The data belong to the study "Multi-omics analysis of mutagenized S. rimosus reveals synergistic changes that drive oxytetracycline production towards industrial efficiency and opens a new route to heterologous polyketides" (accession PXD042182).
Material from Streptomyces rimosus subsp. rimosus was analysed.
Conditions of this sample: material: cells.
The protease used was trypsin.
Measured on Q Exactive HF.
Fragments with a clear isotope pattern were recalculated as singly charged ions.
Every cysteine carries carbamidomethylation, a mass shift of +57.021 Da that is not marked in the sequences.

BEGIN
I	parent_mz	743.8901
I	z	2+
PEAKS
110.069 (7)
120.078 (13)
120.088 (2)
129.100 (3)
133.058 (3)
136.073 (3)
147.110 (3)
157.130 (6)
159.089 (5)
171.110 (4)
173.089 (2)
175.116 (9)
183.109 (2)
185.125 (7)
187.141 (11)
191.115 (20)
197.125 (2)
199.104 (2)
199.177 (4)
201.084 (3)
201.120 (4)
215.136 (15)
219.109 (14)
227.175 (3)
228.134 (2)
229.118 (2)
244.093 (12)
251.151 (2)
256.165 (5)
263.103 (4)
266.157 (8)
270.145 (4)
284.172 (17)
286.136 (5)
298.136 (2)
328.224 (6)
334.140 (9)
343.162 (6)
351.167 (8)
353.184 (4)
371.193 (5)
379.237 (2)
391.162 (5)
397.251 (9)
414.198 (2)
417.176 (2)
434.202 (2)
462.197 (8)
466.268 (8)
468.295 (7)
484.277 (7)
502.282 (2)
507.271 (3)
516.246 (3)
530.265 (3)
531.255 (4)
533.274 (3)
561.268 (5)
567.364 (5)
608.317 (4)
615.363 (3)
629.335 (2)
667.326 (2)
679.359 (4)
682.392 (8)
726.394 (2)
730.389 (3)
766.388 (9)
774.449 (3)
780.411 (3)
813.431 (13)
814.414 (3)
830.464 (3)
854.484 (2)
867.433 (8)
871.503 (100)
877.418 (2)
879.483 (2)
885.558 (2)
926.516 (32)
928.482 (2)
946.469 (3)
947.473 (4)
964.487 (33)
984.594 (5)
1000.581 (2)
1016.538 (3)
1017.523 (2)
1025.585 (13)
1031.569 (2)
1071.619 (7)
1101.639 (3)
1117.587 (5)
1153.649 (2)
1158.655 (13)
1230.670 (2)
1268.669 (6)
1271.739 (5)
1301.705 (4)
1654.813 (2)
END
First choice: AFDQVLMDVALHK, very high, 99%
Molecular formula: C67H107N17O19S
Precursor error: +0.4 ppm
Share of listed intensity explained: 26%
Precursor neutral mass: 1485.766 Da
Order taken from the database: A1-F2, H12-K13
Labelled peaks:
y2 284.172
y3 397.251
y4 468.295
y5 567.364
y6 682.392
y7 813.431
y8 926.516
y9 1025.585
y10 1153.649
y11 1268.669
b3 334.140
b4 462.197
b5 561.268
a4 434.202
a5 533.274
int(DQV) 343.162
int(FDQ) 391.162
imm(H) 110.069
imm(F) 120.078